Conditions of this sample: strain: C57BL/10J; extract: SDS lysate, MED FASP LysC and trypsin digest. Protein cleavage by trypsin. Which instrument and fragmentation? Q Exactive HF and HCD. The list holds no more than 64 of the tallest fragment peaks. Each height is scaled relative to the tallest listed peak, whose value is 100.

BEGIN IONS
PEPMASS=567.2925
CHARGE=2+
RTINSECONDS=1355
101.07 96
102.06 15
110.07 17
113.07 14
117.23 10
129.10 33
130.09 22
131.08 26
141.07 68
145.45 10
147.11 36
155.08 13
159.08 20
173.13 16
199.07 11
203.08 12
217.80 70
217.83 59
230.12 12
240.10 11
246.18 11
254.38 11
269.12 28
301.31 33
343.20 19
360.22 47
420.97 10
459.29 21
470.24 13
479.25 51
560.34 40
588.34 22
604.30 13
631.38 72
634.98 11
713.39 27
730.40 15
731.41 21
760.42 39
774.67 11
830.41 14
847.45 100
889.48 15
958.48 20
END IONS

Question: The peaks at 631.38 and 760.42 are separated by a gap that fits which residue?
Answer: Difference 129.04, in line with glutamate (E) (residue mass 129.04).

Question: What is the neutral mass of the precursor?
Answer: Neutral mass: 1132.570 Da; formula: (m/z − 1.00728) × 2.

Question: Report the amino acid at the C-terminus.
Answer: Lysine (K).

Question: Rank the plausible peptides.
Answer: GTQSEATVNVK (confidence 99%)

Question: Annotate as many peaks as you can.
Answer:
101.07 imm. Q
102.06 imm. E
129.10 y1-H2O
130.09 y1-NH3
131.08 a2
141.07 b2-H2O
147.11 y1
159.08 b2
230.12 internal-TQ
246.18 y2
269.12 b3-H2O
343.20 y3-NH3
360.22 y3
459.29 y4
479.25 y9-H2O++
560.34 y5
631.38 y6
760.42 y7
847.45 y8
958.48 y9-NH3

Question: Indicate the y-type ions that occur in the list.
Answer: y1, y2, y3, y4, y5, y6, y7 and y8.

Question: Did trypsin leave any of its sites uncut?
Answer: No missed sites.

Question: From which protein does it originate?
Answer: Neural cell adhesion molecule 1 (Ncam1, P13595), residues 103 to 113.

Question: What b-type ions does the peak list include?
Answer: b2.